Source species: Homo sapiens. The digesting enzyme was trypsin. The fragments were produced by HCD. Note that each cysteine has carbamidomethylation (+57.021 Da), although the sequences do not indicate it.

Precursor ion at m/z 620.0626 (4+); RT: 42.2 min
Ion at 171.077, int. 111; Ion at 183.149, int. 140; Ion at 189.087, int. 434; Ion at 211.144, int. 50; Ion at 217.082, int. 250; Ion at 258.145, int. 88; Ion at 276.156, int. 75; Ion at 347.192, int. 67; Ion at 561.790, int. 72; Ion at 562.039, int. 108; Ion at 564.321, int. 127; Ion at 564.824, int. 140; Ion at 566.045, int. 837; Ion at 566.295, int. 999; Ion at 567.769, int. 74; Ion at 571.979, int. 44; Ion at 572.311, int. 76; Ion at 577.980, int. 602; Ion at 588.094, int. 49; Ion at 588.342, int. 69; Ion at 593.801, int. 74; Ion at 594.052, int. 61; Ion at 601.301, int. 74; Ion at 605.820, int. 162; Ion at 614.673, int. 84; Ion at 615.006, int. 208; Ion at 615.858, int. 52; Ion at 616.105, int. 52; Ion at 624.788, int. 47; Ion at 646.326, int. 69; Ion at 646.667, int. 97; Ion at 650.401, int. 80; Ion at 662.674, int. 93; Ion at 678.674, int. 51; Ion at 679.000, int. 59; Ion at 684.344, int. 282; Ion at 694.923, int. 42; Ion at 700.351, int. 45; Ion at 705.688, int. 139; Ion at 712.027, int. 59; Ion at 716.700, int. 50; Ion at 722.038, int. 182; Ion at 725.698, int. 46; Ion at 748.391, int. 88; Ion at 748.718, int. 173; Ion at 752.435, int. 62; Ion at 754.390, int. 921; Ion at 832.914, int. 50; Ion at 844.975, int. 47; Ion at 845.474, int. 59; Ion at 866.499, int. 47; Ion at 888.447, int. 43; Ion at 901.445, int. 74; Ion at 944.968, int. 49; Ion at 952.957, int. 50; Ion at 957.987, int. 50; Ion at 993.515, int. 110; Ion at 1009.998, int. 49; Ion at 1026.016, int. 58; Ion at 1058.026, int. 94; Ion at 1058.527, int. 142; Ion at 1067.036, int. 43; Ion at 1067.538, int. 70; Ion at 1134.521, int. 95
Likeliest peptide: SEPLNHRGQSEDNFLRHLAEK
Probability correct: 90%
Modified residues: none; Theoretical neutral mass: 2476.2207 Da; Error: +0.2 ppm; Share of listed intensity explained: 52%; Protein: Zinc finger protein 652 (ZNF652, Q9Y2D9)
Identified fragments: 276.156 (y2), 347.192 (y3), 564.321 (y9^2), 646.326 (y16^3), 1026.016 (y17^2), 684.344 (y17^3), 722.038 (y18^3), 754.390 (y19^3), 566.045 (y19^4), 217.082 (b2), 258.145 (y2-H2O), 189.087 (a2), 564.824 (y9^2 iso1), 566.295 (y19^4 iso1), 646.667 (y16^3 iso1)